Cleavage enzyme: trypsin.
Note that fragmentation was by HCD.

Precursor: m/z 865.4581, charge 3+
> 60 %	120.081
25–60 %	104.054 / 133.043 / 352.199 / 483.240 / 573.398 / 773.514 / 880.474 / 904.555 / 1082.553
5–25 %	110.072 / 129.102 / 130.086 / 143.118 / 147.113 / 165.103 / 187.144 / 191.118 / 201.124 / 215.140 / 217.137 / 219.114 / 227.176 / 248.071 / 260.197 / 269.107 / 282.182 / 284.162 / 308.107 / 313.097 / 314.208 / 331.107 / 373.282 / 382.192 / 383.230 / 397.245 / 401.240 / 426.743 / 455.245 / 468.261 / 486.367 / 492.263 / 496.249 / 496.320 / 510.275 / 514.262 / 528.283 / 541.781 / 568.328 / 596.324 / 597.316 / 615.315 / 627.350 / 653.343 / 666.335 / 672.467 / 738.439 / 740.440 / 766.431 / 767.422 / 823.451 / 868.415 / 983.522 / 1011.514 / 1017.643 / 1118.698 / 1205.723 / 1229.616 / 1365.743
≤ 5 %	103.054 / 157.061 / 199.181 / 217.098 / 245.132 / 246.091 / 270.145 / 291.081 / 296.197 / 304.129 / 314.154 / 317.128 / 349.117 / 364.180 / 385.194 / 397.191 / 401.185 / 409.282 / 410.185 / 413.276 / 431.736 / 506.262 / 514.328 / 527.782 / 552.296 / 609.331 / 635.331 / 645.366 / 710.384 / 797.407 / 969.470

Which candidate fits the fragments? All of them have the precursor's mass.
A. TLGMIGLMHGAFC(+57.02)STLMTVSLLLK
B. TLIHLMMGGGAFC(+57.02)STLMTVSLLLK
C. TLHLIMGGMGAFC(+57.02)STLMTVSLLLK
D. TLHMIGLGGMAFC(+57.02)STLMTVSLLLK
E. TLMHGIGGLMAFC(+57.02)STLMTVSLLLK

D fits best. A count of matched b and y ions gives 20 for A, 20 for B, 23 for C, 27 for D and 23 for E.

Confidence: very high
Assignments:
104.05	imm(M)
110.07	imm(H)
120.08	imm(F)
129.10	y1-H2O
130.09	y1-NH3
133.04	imm(C(cam))
147.11	y1
187.14	y3^2
191.12	int. AF-CO
199.18	int. LL-CO
201.12	int. TV
215.14	b2
217.14	int. MI-CO
219.11	int. AF
227.18	int. LL
245.13	int. MI
246.09	int. GGM
248.07	int. C(+57.02)S
260.20	y2
269.11	int. HM
296.20	int. SLL-H2O
308.11	int. FC(+57.02)
314.21	int. SLL
317.13	int. GGMA
331.11	int. C(+57.02)ST-H2O
349.12	int. C(+57.02)ST
352.20	b3
373.28	y3
382.19	int. LHM
401.24	int. TVSL
413.28	int. VSLL
431.74	b9-H2O^2
455.25	a4
483.24	b4
486.37	y4
506.26	b10^2
541.78	b11^2
568.33	a5
573.40	y5
596.32	b5
615.32	b12^2
635.33	b6-H2O
653.34	b6
672.47	y6
738.44	a7
766.43	b7
773.51	y7
823.45	b8
880.47	b9
904.56	y8
983.52	a10
1011.51	b10
1017.64	y9
1082.55	b11
1118.70	y10
1205.72	y11
1229.62	b12
1365.74	y12